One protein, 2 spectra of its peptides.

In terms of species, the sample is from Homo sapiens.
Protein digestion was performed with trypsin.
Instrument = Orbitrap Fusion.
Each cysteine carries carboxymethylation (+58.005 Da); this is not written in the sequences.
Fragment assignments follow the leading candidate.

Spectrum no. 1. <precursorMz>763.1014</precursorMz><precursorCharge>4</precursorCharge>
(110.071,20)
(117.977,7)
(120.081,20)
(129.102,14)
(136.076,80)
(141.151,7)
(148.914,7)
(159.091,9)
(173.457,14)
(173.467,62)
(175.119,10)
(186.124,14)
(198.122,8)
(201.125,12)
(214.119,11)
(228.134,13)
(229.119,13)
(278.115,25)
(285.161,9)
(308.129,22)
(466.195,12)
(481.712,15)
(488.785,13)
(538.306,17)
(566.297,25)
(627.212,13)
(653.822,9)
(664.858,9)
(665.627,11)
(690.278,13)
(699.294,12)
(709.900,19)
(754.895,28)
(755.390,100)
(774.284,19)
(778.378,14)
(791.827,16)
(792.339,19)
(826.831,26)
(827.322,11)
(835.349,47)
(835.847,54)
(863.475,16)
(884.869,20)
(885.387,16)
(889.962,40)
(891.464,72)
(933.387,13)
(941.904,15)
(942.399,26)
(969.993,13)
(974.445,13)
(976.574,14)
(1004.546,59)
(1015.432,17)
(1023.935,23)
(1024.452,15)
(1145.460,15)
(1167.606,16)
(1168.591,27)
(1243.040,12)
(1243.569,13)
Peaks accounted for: y2 +CK = 308.13 | y4 +SA = 466.20 | y5 +C = 627.21 | y6 +F = 774.28 | y10 = 1145.46 | y13++ +WNH = 791.83 | y14++ +S = 835.35 | y15++ +V = 884.87 | y16++ +N = 941.90 | b2 +LD = 229.12 | b5 +SLH = 566.30 | b7 +PD = 778.38 | b8 +L = 891.46 | b9 +I = 1004.55 | b10 +Y = 1167.61 | y1-H2O = 129.10 | y12-NH3++ = 690.28 | y14-NH3++ = 826.83 | y16-NH3++ = 933.39 | a2 = 201.13 | NV-CO internal = 186.12 | NV internal = 214.12 | YN internal = 278.12 | imm(H) = 110.07 | imm(F) = 120.08 | imm(Y) = 136.08 | imm(W) = 159.09 | y14++ isotope = 835.85 | y16++ isotope = 942.40
Rank 1: LDSLHPDLIYNVSWNHNGSLFCSACK
ID confidence: high, 99%
Competing matches: n/a

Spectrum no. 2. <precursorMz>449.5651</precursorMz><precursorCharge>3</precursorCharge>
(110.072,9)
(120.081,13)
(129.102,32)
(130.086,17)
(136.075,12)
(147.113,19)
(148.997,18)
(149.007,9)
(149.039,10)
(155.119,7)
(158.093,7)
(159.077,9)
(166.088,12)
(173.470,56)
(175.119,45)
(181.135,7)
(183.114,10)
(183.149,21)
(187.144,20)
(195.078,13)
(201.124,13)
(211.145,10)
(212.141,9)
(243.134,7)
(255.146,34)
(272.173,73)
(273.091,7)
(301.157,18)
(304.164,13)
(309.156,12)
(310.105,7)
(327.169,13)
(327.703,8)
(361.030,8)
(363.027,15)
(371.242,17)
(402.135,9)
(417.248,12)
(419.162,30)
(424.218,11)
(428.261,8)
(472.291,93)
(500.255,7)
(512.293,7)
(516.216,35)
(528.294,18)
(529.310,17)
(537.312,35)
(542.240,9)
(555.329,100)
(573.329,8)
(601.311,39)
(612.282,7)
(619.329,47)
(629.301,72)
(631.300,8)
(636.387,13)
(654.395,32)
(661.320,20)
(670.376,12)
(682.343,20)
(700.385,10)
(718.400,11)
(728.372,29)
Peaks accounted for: y1 +R = 175.12 | y2 +P = 272.17 | y3 +V = 371.24 | y4 +T = 472.29 | y5 +M(ox) = 619.33 | y6 +V = 718.40 | b3 +KCE = 419.16 | b4 +P = 516.22 | b5 +I = 629.30 | b6 +V = 728.37 | y1-NH3 = 158.09 | y2-NH3 = 255.15 | y5-CH4SO = 555.33 | y5-H2O = 601.31 | y6-CH4SO = 654.40 | y6-H2O = 700.39 | b2-NH3 = 273.09 | b3-NH3 = 402.14 | b5-NH3 = 612.28 | TV-H2O internal = 183.11 | PI-CO internal = 183.15 | TV internal = 201.12 | PI internal = 211.15
Rank 1: KCEPIVM(ox)TVPR
ID confidence: high, 99%
Competing matches: n/a

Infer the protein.
Coronin-1B (CORO1B, Q9BR76).

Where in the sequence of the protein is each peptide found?
LDSLHPDLIYNVSWNHNGSLFCSACK (171-196), KCEPIVMTVPR (344-354).

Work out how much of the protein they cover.
Out of 489 residues, 37; that is 8%.